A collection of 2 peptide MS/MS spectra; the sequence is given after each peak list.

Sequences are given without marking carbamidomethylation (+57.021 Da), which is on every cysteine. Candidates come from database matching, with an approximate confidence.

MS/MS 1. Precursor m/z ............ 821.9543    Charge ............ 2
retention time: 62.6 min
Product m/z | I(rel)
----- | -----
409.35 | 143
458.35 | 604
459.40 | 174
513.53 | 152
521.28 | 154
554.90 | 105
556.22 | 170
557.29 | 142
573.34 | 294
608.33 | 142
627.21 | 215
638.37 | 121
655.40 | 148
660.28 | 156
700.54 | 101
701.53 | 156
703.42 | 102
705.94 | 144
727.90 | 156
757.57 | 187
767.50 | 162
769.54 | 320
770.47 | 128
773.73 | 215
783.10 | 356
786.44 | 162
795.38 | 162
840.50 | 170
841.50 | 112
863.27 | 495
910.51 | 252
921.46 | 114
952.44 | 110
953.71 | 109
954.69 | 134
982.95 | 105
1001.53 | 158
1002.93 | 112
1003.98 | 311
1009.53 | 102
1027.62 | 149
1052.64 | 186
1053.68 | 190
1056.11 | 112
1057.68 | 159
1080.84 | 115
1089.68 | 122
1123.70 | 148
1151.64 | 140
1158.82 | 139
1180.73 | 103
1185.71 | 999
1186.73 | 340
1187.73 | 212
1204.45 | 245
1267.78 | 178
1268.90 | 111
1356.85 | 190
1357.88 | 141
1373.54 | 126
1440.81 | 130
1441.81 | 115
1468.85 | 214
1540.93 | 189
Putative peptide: ATWSGAVLAGRDAVLR
Match confidence: fairly high
Calculated monoisotopic mass: 1641.8951 Da
Error: -0.6 ppm
Cleavages seen: 3 of 15
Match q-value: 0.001
From protein: Alpha-1B-glycoprotein (A1BG, P04217)
Organism: Homo sapiens
Matched peaks:
458.35 y(4)
573.34 y(5)
1185.71 b(12)
1468.85 b(15)
769.54 y(7)-NH3
1123.70 y(11)-NH3
1180.73 y(12)-NH3
1267.78 y(13)-NH3
556.22 b(6)-H2O
655.40 b(7)-H2O
1053.68 b(11)-NH3
786.44 y(7) or b(8)
1052.64 b(11)-H2O or y(10)-NH3
459.40 y(4) isotope
770.47 y(7)-NH3 isotope
1186.73 b(12) isotope
1268.90 y(13)-NH3 isotope

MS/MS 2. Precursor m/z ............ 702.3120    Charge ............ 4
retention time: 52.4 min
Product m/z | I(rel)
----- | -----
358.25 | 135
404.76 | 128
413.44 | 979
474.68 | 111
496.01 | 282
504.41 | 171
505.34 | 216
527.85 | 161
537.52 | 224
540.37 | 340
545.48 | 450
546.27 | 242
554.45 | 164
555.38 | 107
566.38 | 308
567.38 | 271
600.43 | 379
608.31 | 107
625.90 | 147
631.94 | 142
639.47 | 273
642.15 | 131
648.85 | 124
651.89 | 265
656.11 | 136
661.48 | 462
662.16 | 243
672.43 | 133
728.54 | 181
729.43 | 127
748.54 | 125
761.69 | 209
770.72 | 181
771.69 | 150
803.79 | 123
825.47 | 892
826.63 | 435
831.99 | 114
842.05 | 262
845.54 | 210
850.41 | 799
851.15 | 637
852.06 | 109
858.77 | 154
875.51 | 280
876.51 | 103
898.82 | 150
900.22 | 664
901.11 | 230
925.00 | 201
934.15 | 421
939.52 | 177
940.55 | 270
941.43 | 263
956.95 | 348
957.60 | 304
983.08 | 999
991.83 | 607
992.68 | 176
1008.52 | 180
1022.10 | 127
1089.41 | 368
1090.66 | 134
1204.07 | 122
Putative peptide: EGKFTDSENVCQERDADPDTFFAK
Match confidence: fairly high
Calculated monoisotopic mass: 2805.2188 Da
Error: +0.0 ppm
Cleavages seen: 8 of 23
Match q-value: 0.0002
From protein: Afamin (AFM, P43652)
Organism: Homo sapiens
Matched peaks:
728.54 y(6)
825.47 y(7)
413.44 y(7)++
940.55 y(8)
770.72 y(13)++
850.41 y(14)++
900.22 y(15)++
600.43 y(15)+++
956.95 y(16)++
1008.52 b(9)
554.45 b(10)++
898.82 b(15)++
934.15 b(16)++
991.83 b(17)++
661.48 b(17)+++
925.00 b(16)-H2O++
826.63 y(7) isotope

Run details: Sample source (organism): Homo sapiens. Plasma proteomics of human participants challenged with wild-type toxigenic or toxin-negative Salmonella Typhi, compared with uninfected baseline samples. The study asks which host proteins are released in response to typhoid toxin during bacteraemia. Plasma immunodepleted of 14 abundant proteins (MARS-14), acetone precipitated, S-Trap trypsin digestion; nanoLC (125 min gradient, C18) on Orbitrap Elite, label-free quantification with MaxQuant. Sample details: material: blood plasma, immunodepleted of 14 abundant proteins. enzyme=trypsin. MS2 spectra: CID, acquired on LTQ Orbitrap Elite. Expect fragment mass errors of up to 0.5 m/z.